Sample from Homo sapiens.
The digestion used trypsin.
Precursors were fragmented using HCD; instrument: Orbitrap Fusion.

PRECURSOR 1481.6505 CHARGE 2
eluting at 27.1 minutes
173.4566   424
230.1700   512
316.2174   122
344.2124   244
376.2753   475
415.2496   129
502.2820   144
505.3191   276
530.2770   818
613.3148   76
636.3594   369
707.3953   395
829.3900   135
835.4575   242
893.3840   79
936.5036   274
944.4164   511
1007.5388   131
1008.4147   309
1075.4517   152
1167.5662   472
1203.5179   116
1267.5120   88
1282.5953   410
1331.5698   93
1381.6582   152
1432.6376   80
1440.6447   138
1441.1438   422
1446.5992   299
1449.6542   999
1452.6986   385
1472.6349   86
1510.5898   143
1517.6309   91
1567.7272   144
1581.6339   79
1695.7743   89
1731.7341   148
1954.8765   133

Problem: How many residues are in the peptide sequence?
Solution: It contains 22 residues.

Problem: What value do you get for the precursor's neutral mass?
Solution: The calculation (m/z − 1.00728) × 2 returns 2961.286 Da.

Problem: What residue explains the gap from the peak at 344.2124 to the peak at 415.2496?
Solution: With a residue mass of 71.0371, alanine (A) matches the gap of 71.0372.

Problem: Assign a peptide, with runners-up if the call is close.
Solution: (+229.16)-NADM(+15.99)SEDMQQDAVDC(+57.02)ATQAMEK(+229.16) (99%)

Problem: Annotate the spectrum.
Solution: {"1449.6542": "precursor-CH4SO^2", "530.2770": "b3", "230.1700": "tag ion", "944.4164": "b7-CH4SO", "376.2753": "y1", "1167.5662": "y8", "1282.5953": "y9", "707.3953": "y4", "1452.6986": "y11", "636.3594": "y3", "1008.4147": "b7", "1446.5992": "b11-CH4SO", "505.3191": "y2", "936.5036": "y6", "344.2124": "b1", "835.4575": "y5", "1381.6582": "y10", "1075.4517": "b8-CH4SO", "1731.7341": "b14-CH4SO", "502.2820": "a3", "1567.7272": "y12", "1510.5898": "b11", "829.3900": "b6-CH4SO", "1954.8765": "y15", "1007.5388": "y7", "415.2496": "b2", "316.2174": "a1", "1203.5179": "b9-CH4SO", "1331.5698": "b10-CH4SO", "1517.6309": "b12-CH4SO", "1695.7743": "y13", "1267.5120": "b9", "1472.6349": "precursor-H2O^2", "1581.6339": "b12", "893.3840": "b6", "613.3148": "b4-CH4SO"}

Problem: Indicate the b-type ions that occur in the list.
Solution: b1, b2, b3, b6, b7, b9, b11 and b12.